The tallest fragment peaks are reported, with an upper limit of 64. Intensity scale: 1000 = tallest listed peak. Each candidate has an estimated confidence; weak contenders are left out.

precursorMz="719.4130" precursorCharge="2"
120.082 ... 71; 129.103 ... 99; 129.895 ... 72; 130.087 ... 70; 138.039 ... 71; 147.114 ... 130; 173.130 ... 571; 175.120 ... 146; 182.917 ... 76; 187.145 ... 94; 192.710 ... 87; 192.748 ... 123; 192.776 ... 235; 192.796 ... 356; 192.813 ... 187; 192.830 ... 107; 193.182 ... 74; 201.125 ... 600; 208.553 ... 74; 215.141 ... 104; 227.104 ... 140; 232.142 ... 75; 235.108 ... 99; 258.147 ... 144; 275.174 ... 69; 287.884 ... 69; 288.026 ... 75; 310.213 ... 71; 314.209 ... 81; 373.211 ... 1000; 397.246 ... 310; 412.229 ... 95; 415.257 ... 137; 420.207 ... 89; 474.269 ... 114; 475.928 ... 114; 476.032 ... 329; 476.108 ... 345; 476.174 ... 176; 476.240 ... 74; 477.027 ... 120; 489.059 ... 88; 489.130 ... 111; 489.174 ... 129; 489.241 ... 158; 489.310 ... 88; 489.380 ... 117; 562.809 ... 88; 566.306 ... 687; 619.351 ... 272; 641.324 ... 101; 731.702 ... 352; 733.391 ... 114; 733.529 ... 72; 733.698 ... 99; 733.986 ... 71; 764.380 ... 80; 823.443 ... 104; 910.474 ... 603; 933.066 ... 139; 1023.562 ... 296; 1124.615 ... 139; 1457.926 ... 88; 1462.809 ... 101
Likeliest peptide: SILTLSKEPGHQK, 99%
Error: +8.8 ppm
Explained intensity: 40%
Backbone bonds with an ion: 9 of 12
Protein match: Structure-specific endonuclease subunit SLX4 (SLX4, Q8IY92)
Position in protein: 1087-1099
Protein's organism: Homo sapiens
Precursor neutral mass: 1436.811 Da
Labelled peaks: y1-H2O 129.103, y1-NH3 130.087, y1 147.114, a2 173.130, b2 201.125, y2-NH3 258.147, y2 275.174, b3 314.209, b4-H2O 397.246, y3 412.229, b4 415.257, y10^2+ 562.809, y5 566.306, y11^2+ 619.351, y7 823.443, y8 910.474, y9 1023.562, y10 1124.615

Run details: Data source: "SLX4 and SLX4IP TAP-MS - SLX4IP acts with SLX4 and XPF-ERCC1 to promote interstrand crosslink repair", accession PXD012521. The sample was prepared from Homo sapiens. Digested with trypsin. Precursors were fragmented using HCD; instrument: Q Exactive.